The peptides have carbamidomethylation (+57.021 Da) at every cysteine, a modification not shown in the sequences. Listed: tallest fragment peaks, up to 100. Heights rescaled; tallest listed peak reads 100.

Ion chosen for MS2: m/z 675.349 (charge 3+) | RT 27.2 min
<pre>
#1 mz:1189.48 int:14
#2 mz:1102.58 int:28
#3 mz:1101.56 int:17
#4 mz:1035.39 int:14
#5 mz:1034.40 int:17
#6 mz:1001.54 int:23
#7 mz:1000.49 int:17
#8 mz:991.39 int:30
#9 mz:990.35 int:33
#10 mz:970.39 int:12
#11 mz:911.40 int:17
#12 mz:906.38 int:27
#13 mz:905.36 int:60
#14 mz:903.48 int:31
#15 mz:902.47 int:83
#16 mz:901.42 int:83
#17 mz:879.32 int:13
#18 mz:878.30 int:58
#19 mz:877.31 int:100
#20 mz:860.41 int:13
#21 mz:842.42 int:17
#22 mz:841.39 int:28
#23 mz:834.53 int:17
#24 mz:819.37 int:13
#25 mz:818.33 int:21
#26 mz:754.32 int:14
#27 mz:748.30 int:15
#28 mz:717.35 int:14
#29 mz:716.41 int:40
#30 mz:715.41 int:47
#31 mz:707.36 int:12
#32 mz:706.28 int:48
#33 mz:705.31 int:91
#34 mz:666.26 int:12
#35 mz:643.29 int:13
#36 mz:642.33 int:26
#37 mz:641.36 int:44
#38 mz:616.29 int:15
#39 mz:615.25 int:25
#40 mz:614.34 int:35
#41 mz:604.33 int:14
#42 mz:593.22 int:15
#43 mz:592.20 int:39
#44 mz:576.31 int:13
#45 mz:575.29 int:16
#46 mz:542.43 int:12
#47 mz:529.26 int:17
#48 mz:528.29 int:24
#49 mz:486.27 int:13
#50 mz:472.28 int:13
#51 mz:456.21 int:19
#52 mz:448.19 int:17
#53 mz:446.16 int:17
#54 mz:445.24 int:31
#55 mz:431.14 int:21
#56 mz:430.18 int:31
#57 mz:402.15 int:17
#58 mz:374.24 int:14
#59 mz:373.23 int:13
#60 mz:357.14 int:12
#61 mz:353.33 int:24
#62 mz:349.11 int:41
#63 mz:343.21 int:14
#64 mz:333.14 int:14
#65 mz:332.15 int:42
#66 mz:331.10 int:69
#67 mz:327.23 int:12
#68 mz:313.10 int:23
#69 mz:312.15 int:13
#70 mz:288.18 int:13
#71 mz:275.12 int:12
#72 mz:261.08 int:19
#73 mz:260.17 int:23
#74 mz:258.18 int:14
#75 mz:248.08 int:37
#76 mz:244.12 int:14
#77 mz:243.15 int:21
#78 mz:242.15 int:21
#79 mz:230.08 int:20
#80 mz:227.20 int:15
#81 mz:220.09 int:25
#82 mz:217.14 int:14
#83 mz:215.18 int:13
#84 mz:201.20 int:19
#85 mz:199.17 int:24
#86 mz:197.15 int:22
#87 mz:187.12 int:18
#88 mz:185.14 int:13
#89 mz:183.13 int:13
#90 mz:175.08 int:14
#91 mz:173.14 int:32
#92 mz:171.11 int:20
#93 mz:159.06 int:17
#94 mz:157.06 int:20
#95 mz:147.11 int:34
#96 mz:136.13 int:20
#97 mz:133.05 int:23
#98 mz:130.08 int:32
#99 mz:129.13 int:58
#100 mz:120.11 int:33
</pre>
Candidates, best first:
1) KVFNDSGEIESIIM(+15.99)LGQK: 0.99
Monoisotopic mass: 2023.0296 Da; Matched intensity: 28%; Bond coverage: 11 of 17; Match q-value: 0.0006; Protein match: DNA-binding protein modulo (mod, P13469); Protein positions: 438-455; Species: Drosophila melanogaster; Precursor neutral mass: 2023.025 Da
Fragment ions: 120.11 [imm(F)]; 147.11 [y1]; 275.12 [y2]; 332.15 [y3]; 357.14 [b3-H2O]; 445.24 [y4]; 592.20 [y5]; 593.22 [y5 13C]; 705.31 [y6]; 706.28 [y6 13C]; 748.30 [b7]; 818.33 [y7]; 819.37 [y7 13C]; 877.31 [b8]; 878.30 [b8 13C]; 905.36 [y8]; 906.38 [y8 13C]; 990.35 [b9]; 1034.40 [y9]; 1035.39 [y9 13C]

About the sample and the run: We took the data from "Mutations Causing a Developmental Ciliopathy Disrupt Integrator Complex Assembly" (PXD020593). The study covers Drosophila melanogaster and Homo sapiens. The sample: strain: S2. Proteins were cut into peptides with trypsin. The spectra were recorded on Orbitrap Fusion. Low-resolution MS/MS; allow 0.5 m/z on fragment masses.